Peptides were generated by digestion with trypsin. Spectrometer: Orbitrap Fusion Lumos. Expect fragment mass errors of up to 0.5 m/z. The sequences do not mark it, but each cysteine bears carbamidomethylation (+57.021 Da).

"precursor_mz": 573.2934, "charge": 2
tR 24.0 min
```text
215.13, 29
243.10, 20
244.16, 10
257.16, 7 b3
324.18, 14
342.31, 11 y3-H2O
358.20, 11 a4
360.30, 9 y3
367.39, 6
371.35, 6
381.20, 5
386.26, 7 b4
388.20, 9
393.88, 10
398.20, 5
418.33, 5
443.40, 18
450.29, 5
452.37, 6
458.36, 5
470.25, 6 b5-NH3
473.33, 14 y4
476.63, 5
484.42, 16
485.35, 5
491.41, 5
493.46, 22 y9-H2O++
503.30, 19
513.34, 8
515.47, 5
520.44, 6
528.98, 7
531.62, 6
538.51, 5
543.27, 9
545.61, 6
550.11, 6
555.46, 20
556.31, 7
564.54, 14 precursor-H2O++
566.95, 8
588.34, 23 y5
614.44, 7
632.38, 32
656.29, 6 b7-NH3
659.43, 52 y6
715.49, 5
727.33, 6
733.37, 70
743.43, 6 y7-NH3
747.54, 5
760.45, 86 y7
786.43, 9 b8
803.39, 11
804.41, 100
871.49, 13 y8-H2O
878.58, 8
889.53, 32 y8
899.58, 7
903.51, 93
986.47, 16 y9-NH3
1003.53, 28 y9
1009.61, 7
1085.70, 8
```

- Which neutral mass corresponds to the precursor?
  Neutral mass: 1144.572 Da; formula: (m/z − 1.00728) × 2.

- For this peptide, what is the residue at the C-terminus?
  That is lysine (K).

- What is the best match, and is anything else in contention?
  AANETADINVK, confident

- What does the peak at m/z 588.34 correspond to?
  At m/z 588.34: y5, corresponding to the last 5 residues (DINVK), charge 1+.

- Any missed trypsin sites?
  Zero missed sites.

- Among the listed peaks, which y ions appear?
  y3, y4, y5, y6, y7, y8 and y9.